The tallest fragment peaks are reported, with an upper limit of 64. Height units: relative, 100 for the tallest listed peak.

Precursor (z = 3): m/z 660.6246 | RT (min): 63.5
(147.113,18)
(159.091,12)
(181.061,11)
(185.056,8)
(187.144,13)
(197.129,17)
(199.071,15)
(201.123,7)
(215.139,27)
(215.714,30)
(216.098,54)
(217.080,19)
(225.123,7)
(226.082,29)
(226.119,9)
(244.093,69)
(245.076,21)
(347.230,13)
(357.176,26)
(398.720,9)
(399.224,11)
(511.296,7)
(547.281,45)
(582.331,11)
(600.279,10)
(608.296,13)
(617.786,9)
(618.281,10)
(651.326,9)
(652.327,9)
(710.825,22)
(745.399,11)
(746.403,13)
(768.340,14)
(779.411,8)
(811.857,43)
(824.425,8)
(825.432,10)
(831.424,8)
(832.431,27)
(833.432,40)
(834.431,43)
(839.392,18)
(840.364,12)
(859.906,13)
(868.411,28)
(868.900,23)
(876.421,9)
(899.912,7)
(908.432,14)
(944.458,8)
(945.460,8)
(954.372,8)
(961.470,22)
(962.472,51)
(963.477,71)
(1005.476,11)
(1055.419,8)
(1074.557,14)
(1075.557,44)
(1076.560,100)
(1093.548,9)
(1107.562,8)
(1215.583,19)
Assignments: 617.786 is y11++ | 710.825 is y12++ +W | 768.340 is y13++ +D | 811.857 is y14++ +S | 245.076 is b2 +DE | 217.080 is a2 | 159.091 is immonium W
Peptide call: DELSDWSLAGEDDRESR (90%)
PTMs: none
Error: +0.8 ppm
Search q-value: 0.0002
Source protein: RNA-binding protein FXR1 (FXR1, Q2TBT7)
Protein's organism: Bos taurus
Order not shown by the fragments: D1-E2, S7-R17

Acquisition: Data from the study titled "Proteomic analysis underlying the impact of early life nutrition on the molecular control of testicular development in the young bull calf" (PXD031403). The sample was prepared from Bos taurus. Sample conditions: material: testes parenchyma. Cleaved with trypsin. Mass spectrometer: Q Exactive. Fragmentation method: HCD.